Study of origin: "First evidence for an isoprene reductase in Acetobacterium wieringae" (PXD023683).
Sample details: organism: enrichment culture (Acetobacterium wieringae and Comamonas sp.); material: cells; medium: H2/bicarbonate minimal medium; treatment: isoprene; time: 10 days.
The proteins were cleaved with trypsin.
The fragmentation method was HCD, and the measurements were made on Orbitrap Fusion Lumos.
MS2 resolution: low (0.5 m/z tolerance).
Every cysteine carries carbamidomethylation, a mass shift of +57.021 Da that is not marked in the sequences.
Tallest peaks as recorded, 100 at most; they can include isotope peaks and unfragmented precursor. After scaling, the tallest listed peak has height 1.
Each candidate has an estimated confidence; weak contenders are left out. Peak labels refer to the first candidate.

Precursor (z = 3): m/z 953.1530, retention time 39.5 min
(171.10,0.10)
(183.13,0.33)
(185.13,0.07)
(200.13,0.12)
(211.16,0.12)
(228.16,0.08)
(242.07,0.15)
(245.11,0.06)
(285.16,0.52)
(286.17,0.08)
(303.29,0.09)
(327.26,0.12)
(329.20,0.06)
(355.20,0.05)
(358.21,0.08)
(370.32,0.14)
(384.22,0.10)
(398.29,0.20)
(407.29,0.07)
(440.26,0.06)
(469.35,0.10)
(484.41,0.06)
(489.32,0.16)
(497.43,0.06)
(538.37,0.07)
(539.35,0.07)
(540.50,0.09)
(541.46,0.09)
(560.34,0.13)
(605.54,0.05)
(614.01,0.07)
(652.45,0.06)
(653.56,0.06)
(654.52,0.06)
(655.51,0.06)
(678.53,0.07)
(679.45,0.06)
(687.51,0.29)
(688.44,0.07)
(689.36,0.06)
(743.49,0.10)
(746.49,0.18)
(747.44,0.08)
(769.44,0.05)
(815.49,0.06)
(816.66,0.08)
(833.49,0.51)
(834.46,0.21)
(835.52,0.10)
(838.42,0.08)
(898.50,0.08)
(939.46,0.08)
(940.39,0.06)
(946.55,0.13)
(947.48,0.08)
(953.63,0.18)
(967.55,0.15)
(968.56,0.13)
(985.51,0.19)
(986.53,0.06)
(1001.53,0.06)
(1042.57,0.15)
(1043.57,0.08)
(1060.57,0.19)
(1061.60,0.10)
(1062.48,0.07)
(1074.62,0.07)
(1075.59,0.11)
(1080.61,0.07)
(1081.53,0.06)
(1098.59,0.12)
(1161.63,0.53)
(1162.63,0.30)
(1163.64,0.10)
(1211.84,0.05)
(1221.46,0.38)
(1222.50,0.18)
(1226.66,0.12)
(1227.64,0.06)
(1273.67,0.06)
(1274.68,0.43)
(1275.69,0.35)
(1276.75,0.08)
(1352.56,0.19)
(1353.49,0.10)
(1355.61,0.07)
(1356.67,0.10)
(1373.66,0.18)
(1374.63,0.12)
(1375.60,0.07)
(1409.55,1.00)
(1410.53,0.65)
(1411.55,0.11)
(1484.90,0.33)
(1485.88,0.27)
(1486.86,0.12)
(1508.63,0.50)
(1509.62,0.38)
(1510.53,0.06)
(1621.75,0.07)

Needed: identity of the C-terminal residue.
K, lysine.

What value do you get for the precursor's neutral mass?
2856.437 Da; that is (m/z − 1.00728) times 3.

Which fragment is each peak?
185.13 is b2, 228.16 is y2-H2O, 242.07 is b3, 245.11 is y4++, 285.16 is y3-H2O, 303.29 is y3, 327.26 is a4, 355.20 is b4, 489.32 is y4, 540.50 is b6, 560.34 is y5, 654.52 is b7, 678.53 is b13-H2O++, 687.51 is b13++, 746.49 is y7, 747.44 is y7 13C, 769.44 is b8, 815.49 is y8-H2O, 816.66 is y15++, 833.49 is y8, 834.46 is y8 13C, 898.50 is b9, 946.55 is y9, 947.48 is y9 13C, 967.55 is b10-H2O, 985.51 is b10, 986.53 is b10 13C, 1042.57 is y10-H2O, 1060.57 is y10, 1061.60 is y10 13C, 1080.61 is b11-H2O, 1098.59 is b11, 1161.63 is y11, 1162.63 is y11 13C, 1226.66 is b12, 1227.64 is b12 13C, 1274.68 is y12, 1275.69 is y12 13C, 1373.66 is b13, 1374.63 is b13 13C, 1484.90 is y14, 1485.88 is y14 13C

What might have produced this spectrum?
LAGLGQNDESLQM[Oxidation]PIITNISGEAWGVK
Posterior probability: 99%

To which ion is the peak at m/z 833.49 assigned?
Ion: y8. m/z: 833.49. Corresponds to the last 8 residues (SGEAWGVK), charge 1+.

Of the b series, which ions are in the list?
b2, b3, b4, b6, b7, b8, b9, b10, b11, b12 and b13.

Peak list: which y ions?
y3, y4, y5, y7, y8, y9, y10, y11, y12, y14 and y15.